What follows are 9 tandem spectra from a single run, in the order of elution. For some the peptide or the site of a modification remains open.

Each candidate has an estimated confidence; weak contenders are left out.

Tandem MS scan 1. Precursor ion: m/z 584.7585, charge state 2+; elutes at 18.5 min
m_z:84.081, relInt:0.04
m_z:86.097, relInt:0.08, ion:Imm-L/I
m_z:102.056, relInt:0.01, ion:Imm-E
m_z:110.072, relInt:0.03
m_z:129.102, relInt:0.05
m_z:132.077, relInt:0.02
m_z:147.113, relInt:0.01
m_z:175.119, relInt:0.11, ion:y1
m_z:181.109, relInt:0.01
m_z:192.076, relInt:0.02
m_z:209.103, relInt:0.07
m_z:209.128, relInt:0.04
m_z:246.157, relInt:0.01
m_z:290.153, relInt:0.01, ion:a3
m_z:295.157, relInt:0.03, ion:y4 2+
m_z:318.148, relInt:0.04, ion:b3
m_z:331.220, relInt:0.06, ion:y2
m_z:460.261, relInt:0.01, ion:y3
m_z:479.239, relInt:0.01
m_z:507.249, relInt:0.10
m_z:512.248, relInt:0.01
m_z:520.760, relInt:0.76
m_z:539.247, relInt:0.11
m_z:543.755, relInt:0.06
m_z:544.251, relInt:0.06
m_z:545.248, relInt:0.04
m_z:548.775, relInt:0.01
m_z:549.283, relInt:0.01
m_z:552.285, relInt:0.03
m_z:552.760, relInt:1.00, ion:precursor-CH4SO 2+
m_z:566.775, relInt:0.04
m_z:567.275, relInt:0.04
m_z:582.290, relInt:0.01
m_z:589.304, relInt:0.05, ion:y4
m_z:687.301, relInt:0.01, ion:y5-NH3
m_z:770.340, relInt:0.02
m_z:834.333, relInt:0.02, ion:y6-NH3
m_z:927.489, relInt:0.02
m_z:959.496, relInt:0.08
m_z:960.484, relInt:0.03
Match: M(+15.99)GIM(+15.99)DEERR
Posterior probability: 90%
Other possibilities: nothing close
Elemental formula: C44H77N15O18S2
Matched intensity: 45%
Neutral mass: 1167.502 Da

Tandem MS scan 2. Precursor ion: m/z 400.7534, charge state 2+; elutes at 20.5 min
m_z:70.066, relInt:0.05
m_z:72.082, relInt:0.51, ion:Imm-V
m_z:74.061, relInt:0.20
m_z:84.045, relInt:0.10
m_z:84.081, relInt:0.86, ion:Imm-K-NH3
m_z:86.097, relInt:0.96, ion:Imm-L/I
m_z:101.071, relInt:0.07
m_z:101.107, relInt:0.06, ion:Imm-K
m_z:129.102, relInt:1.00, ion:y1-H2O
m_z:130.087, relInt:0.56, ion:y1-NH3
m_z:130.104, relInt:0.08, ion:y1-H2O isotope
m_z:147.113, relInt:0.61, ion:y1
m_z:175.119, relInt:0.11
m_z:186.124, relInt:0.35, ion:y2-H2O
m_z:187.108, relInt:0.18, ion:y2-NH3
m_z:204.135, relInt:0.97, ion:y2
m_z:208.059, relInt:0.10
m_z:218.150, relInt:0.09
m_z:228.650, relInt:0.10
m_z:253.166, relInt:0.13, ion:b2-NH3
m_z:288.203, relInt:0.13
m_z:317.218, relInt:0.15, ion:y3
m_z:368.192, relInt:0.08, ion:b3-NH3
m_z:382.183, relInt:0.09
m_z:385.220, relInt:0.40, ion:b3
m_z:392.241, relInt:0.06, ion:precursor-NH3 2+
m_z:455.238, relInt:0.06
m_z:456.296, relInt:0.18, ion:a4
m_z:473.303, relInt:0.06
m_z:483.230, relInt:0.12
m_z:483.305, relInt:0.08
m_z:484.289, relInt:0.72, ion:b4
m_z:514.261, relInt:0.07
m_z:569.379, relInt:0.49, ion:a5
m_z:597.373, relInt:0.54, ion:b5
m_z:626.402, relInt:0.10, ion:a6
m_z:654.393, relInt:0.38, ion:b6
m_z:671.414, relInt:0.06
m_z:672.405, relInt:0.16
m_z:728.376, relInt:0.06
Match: IRDVIGK
Posterior probability: 98%
Other possibilities: nothing close
Elemental formula: C35H65N11O10
Matched intensity: 85%
Neutral mass: 799.492 Da

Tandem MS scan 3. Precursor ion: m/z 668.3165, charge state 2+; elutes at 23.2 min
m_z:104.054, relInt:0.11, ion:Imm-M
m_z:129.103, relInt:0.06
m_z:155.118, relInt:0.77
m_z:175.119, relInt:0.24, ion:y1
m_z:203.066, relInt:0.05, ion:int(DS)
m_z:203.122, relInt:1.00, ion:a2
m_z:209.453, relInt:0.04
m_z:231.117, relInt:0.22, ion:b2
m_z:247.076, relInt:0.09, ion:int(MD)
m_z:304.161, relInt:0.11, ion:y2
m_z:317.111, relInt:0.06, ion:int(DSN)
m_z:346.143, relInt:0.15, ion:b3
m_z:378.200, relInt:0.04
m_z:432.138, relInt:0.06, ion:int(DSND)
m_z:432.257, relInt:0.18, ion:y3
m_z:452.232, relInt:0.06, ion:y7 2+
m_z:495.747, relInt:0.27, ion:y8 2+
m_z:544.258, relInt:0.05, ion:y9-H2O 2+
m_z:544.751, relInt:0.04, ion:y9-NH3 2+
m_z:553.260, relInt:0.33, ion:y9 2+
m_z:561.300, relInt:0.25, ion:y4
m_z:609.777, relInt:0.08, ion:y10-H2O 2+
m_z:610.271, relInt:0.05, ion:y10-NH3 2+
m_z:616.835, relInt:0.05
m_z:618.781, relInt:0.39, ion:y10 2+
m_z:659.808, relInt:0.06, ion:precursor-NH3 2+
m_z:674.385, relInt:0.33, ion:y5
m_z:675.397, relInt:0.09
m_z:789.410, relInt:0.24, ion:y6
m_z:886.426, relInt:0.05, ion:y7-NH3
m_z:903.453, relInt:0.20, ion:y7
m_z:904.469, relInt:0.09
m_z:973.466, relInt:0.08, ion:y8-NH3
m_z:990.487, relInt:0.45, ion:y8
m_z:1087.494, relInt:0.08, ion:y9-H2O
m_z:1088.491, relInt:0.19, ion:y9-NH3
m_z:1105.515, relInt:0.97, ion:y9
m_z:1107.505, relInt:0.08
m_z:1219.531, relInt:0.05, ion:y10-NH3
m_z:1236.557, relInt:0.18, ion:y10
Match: VMDSNDIEKER
Posterior probability: 99%
Other possibilities: nothing close
Elemental formula: C53H90N16O22S
Matched intensity: 84%
Neutral mass: 1334.618 Da

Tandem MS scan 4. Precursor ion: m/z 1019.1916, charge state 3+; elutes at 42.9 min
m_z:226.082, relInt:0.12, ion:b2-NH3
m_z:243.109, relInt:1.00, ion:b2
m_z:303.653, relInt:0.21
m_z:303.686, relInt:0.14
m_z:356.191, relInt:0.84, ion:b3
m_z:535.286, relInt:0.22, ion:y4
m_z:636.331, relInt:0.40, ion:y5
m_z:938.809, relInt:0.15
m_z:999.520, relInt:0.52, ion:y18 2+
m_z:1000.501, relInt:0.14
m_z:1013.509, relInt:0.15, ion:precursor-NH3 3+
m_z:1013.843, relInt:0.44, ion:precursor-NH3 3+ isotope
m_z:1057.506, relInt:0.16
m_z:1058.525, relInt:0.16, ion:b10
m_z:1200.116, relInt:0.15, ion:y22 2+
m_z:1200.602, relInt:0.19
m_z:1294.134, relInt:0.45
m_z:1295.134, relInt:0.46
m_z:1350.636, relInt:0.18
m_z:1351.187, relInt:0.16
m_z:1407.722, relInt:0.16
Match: NQLLGMASKDPTLQGVRPNGLNDTPQYK
Posterior probability: 90%
Other possibilities: nothing close
Elemental formula: C131H215N39O43S
Matched intensity: 63%
Neutral mass: 3054.553 Da

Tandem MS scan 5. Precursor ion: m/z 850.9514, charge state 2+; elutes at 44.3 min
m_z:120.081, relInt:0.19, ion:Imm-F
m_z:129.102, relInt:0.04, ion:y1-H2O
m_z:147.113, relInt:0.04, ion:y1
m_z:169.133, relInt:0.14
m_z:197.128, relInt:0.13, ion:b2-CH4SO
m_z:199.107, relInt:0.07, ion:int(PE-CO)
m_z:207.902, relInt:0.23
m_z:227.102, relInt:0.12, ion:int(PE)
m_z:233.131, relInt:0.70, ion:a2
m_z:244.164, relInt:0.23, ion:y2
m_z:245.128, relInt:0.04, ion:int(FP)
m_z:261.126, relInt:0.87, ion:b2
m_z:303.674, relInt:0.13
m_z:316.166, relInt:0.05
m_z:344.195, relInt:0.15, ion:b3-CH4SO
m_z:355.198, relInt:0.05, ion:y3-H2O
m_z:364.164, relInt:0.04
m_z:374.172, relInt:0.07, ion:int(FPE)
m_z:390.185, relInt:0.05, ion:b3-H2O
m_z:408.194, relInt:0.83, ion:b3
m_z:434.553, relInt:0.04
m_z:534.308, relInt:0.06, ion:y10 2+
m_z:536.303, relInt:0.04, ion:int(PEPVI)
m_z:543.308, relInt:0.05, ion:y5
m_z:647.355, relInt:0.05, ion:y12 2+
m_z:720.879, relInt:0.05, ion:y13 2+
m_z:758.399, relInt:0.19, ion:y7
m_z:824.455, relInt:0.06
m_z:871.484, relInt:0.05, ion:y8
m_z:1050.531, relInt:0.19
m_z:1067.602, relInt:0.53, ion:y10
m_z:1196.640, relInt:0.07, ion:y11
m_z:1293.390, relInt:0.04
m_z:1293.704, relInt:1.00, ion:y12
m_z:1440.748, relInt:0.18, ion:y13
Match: M(+15.99)IFPEPVISQAVEPK
Posterior probability: 99%
Other possibilities: nothing close
Elemental formula: C78H125N17O23S
Matched intensity: 86%
Neutral mass: 1699.888 Da

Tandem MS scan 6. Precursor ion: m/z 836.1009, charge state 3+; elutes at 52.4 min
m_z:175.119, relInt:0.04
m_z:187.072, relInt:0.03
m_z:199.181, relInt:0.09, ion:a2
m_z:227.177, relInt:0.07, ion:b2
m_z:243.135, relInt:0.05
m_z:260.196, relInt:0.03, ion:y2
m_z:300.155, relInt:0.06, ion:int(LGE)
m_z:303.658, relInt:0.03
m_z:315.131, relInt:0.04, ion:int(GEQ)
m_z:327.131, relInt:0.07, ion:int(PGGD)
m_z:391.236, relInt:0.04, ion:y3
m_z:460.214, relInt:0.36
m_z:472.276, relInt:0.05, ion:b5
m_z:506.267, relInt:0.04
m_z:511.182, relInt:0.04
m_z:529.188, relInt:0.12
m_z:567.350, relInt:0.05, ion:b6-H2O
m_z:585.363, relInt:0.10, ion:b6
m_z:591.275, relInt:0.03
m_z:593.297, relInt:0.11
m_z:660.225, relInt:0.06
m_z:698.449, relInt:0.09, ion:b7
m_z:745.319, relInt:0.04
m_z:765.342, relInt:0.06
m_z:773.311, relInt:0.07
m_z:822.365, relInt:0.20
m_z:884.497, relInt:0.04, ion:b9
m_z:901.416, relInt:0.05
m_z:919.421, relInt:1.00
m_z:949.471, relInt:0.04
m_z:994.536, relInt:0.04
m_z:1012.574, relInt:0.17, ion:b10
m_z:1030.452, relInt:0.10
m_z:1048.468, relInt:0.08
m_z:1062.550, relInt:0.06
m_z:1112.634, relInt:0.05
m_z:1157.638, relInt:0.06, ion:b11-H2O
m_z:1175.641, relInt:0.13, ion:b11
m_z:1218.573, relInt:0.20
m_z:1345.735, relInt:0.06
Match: ILTSGLLGEQYVGLEPGGDSEMLK
Posterior probability: 90%
Other possibilities: nothing close
Elemental formula: C110H180N26O38S
Matched intensity: 27%
Neutral mass: 2505.281 Da

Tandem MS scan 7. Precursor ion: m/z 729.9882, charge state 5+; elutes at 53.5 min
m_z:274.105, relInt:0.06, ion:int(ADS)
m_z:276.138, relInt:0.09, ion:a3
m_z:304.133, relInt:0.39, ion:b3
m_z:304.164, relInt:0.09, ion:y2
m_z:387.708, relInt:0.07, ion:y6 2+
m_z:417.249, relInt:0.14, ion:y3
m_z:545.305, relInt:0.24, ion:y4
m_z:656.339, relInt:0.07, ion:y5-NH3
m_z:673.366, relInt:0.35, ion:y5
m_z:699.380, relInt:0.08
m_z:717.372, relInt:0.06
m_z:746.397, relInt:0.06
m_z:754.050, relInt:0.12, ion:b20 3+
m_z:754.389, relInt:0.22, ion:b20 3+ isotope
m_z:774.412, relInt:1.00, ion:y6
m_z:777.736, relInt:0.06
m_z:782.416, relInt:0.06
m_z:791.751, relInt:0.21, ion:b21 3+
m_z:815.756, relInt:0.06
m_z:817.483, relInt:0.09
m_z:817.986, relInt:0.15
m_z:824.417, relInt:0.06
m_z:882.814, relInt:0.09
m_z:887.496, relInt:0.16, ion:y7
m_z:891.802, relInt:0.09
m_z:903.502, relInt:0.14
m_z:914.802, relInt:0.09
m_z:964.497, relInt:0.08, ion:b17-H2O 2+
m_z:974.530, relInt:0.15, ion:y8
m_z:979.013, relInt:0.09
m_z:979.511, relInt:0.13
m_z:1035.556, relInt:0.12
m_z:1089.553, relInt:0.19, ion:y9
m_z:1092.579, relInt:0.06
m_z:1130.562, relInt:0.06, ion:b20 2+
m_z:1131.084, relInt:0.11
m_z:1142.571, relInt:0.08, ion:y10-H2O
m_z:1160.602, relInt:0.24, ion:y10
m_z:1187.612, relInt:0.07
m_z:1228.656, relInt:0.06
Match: M(+15.99)GVPVHVNIEEIRKPETDAQLIADSITQQLER
Posterior probability: 90%
Other possibilities: nothing close
Elemental formula: C156H261N45O53S
Matched intensity: 70%
Neutral mass: 3644.905 Da

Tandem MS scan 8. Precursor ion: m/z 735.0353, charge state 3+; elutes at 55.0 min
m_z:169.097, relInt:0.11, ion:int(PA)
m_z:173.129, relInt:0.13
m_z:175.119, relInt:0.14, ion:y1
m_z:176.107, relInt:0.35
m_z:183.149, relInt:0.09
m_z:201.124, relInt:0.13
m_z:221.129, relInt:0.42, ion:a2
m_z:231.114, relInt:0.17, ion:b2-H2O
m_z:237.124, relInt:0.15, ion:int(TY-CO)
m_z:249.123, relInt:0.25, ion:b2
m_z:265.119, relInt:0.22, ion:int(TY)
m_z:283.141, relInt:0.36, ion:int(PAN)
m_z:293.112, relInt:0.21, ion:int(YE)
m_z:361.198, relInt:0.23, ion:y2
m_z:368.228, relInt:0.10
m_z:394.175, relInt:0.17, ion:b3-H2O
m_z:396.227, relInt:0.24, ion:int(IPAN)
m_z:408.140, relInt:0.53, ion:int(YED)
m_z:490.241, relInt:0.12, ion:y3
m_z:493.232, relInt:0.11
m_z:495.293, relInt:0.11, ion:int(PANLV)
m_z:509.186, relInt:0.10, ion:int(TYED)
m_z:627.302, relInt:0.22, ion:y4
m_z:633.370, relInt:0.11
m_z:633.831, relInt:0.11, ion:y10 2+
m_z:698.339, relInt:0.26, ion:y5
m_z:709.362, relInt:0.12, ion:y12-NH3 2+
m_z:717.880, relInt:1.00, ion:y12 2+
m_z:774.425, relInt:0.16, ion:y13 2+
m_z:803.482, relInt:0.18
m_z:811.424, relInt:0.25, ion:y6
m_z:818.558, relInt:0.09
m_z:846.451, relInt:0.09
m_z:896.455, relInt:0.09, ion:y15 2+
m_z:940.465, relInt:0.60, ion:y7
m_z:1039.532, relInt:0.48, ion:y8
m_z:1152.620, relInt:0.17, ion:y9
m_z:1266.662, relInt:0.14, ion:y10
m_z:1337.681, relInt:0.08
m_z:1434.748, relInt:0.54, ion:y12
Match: FTYEDIPANLVELAHEWR
Posterior probability: 50%
Other possibilities: FTYEDIPANLVEIAHEWR 50%
Mass alone cannot separate the I and L versions.
Neutral mass: 2202.084 Da

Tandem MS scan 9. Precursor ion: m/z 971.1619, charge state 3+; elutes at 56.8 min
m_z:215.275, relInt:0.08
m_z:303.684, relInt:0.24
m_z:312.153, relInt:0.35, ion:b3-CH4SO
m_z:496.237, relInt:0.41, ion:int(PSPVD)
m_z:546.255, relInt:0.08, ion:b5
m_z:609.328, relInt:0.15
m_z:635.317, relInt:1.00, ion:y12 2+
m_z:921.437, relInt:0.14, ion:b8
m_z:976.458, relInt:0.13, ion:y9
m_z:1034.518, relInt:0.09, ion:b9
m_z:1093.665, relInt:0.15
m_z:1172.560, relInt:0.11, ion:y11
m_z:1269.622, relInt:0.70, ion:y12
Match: M(+15.99)LDAVIDFLPSPVDIPPVTGELENGEK
Posterior probability: 60%
Other possibilities: nothing close
Neutral mass: 2910.464 Da

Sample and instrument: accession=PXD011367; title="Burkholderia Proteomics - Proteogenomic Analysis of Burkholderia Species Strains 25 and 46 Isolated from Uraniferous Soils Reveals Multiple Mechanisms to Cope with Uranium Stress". The biological source of the sample is Burkholderia sp. H5.7(2011). Two Burkholderia strains isolated from uranium-contaminated soil were grown in microcosms with or without uranyl nitrate to study how they cope with uranium stress. Cell proteomes from treated and untreated cultures at day 1, the time of maximum uranium depletion, were compared by label-free shotgun proteomics alongside genome sequencing. Conditions of this sample: strain: SRS-46; genome: SAMN08567954; material: cells; treatment: untreated (no uranium); dose: 0 µM uranium; time: 1 day; medium: 4 M medium with 0.04% yeast extract. The protease used was trypsin. The instrument in this experiment was Q Exactive.